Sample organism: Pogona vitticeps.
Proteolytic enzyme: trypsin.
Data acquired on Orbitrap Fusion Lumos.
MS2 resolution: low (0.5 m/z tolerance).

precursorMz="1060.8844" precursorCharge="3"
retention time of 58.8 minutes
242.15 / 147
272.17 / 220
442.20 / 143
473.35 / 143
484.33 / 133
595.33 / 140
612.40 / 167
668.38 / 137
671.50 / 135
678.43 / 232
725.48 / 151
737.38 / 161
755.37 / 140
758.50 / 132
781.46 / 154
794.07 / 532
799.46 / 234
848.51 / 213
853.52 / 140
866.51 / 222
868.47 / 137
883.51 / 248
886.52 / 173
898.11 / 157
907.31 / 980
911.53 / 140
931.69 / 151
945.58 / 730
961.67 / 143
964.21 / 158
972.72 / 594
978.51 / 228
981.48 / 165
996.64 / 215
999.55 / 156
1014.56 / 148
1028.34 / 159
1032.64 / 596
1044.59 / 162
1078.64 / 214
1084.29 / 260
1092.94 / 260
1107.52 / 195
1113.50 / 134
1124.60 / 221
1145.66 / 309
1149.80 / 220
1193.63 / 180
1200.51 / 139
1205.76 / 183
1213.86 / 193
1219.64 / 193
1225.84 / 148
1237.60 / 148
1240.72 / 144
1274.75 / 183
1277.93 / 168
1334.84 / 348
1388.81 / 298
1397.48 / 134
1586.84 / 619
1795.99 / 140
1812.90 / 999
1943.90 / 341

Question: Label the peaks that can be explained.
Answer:
| m/z | ion |
|---|---|
| 272.17 | b_3 |
| 442.20 | b_8++ |
| 473.35 | y_8++ |
| 678.43 | y_5 |
| 737.38 | b_7-H2O |
| 755.37 | b_7 |
| 794.07 | y_14++ |
| 848.51 | y_7 |
| 866.51 | b_8-NH3 |
| 883.51 | b_8 |
| 898.11 | y_16-H2O++ |
| 907.31 | y_16++ |
| 945.58 | y_8 |
| 972.72 | y_17++ |
| 978.51 | b_9-H2O |
| 996.64 | b_9 |
| 1014.56 | y_9-H2O |
| 1032.64 | y_9 |
| 1084.29 | y_19-H2O++ |
| 1092.94 | y_19++ |
| 1107.52 | b_10-NH3 |
| 1124.60 | b_10 |
| 1145.66 | y_10 |
| 1149.80 | y_20++ |
| 1213.86 | y_21++ |
| 1219.64 | b_11-H2O |
| 1237.60 | b_11 |
| 1274.75 | y_11 |
| 1277.93 | y_22++ |
| 1334.84 | y_23++ |
| 1388.81 | y_12 |
| 1586.84 | y_14 |
| 1795.99 | y_16-NH3 |
| 1812.90 | y_16 |
| 1943.90 | y_17 |

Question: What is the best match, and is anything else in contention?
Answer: EAALQNQQIQIMPEPTNEISPGIFQKKQ
Conf.: high, 99%
Other possibilities: none

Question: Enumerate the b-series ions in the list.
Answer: b3, b7, b8, b9, b10 and b11.

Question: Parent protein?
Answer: [histone H3]-lysine(4) N-trimethyltransferase (SMYD1, A0A6J0UXD2), residues 459 to 486.

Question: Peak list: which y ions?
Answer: y5, y7, y8, y9, y10, y11, y12, y14, y16, y17, y19, y20, y21, y22 and y23.